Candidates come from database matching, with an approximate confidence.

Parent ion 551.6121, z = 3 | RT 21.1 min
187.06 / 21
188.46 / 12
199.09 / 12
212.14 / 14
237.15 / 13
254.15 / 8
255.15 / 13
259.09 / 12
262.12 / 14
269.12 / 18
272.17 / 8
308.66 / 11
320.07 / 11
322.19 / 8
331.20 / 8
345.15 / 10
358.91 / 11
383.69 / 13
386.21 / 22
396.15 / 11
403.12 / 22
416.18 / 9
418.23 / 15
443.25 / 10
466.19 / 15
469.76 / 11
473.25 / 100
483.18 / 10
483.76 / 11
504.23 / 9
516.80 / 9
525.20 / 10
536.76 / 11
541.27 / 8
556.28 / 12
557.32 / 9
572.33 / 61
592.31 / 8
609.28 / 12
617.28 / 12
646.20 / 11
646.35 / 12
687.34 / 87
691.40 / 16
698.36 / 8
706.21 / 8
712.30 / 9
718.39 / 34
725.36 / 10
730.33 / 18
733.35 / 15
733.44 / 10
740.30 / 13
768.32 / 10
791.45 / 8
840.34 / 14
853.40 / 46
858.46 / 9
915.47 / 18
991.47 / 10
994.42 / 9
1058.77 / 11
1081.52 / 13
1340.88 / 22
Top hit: IKEHEESLDVSNPR
Estimated confidence: 0.99
Competing matches: none close
Modifications: none | Theoretical neutral mass: 1651.8166 Da | Error: -1.3 ppm | Precursor neutral mass: 1651.814 Da
Ions assigned:
187.06 / 21 <?>
188.46 / 12 <?>
199.09 / 12 <?>
212.14 / 14 <?>
237.15 / 13 <?>
254.15 / 8 <?>
255.15 / 13 <y2-NH3>
259.09 / 12 <?>
262.12 / 14 <?>
269.12 / 18 <?>
272.17 / 8 <y2>
308.66 / 11 <?>
320.07 / 11 <?>
322.19 / 8 <?>
331.20 / 8 <?>
345.15 / 10 <?>
358.91 / 11 <?>
383.69 / 13 <b6++>
386.21 / 22 <y3>
396.15 / 11 <int. EHE>
403.12 / 22 <?>
416.18 / 9 <int. DVSN>
418.23 / 15 <?>
443.25 / 10 <?>
466.19 / 15 <?>
469.76 / 11 <?>
473.25 / 100 <y4>
483.18 / 10 <?>
483.76 / 11 <b8++>
504.23 / 9 <?>
516.80 / 9 <?>
525.20 / 10 <int. EHEE>
536.76 / 11 <?>
541.27 / 8 <b9++>
556.28 / 12 <?>
557.32 / 9 <?>
572.33 / 61 <?>
592.31 / 8 <?>
609.28 / 12 <?>
617.28 / 12 <?>
646.20 / 11 <?>
646.35 / 12 <?>
687.34 / 87 <y6>
691.40 / 16 <?>
698.36 / 8 <?>
706.21 / 8 <?>
712.30 / 9 <?>
718.39 / 34 <?>
725.36 / 10 <?>
730.33 / 18 <?>
733.35 / 15 <?>
733.44 / 10 <?>
740.30 / 13 <?>
768.32 / 10 <?>
791.45 / 8 <?>
840.34 / 14 <?>
853.40 / 46 <b7>
858.46 / 9 <?>
915.47 / 18 <?>
991.47 / 10 <?>
994.42 / 9 <?>
1058.77 / 11 <?>
1081.52 / 13 <b9>
1340.88 / 22 <?>

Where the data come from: Biological source: Rattus norvegicus. Conditions of this sample: strain: Sprague-Dawley; material: liver tissue. enzyme=trypsin. The instrument used was impact II.